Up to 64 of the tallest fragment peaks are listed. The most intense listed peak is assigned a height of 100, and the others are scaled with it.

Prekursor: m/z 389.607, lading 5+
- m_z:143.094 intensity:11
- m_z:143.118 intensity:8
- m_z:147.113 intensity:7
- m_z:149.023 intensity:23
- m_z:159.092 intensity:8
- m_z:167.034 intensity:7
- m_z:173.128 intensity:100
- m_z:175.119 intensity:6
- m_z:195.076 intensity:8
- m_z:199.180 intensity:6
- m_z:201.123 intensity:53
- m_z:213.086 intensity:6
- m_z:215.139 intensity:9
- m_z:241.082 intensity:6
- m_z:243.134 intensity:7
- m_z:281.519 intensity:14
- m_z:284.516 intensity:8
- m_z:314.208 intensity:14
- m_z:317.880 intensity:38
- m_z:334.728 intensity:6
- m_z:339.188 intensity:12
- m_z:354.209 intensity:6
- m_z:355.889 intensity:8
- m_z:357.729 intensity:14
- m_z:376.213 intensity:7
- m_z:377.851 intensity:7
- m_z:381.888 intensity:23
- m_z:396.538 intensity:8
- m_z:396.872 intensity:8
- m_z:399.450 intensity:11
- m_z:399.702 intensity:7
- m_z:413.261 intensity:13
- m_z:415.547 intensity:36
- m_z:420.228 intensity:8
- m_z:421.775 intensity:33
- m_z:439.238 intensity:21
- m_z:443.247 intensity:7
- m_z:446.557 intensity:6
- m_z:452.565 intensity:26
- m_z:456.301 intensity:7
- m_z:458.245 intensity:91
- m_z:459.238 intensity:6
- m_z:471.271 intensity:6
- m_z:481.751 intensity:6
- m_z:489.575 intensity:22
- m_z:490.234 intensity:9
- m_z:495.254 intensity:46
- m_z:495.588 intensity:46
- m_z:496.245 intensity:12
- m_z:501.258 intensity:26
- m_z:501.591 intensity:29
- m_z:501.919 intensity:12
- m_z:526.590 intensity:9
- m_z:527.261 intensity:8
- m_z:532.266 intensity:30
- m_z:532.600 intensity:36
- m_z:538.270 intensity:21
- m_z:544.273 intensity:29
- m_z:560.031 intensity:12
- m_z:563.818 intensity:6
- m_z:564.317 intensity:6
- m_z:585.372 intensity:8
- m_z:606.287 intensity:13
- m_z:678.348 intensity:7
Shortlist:
#1 SLIEEGGDWDRRNRLK: 99%
Mods: none; Chemical formula: C82H134N28O27; Intensity explained: 46%; Bonds covered: 9 of 15; Measured neutral mass: 1942.999 Da; Order taken from the database: S1-L2, W9-D10, R11-L15
Peak labels: y1+ at 147.11 | imm W at 159.09 | a2+ at 173.13 | b2+ at 201.12 | IE-CO internal at 215.14 | IE internal at 243.13 | y6+++ at 281.52 | b3+ at 314.21 | y8+++ at 381.89 | y6-NH3++ at 413.26 | y9+++ at 420.23 | y6++ at 421.78 | y10+++ at 439.24 | b4+ at 443.25 | y11+++ at 458.25 | y12+++ at 501.26 | y12+++ isotope at 501.59 | y13+++ at 544.27 | y8-NH3++ at 563.82 | y8-NH3++ isotope at 564.32 | y11-NH3++ at 678.35

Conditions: Origin (species): Homo sapiens. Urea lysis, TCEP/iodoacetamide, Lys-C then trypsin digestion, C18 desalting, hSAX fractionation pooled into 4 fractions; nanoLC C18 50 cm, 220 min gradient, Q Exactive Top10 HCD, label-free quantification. Conditions of this sample: strain: NB4; material: cells; medium: RPMI-1640; method: label-free nanoLC-MS/MS, Q Exactive, Top10 HCD. Enzymatic digestion was performed using trypsin. Fragmentation mode: HCD.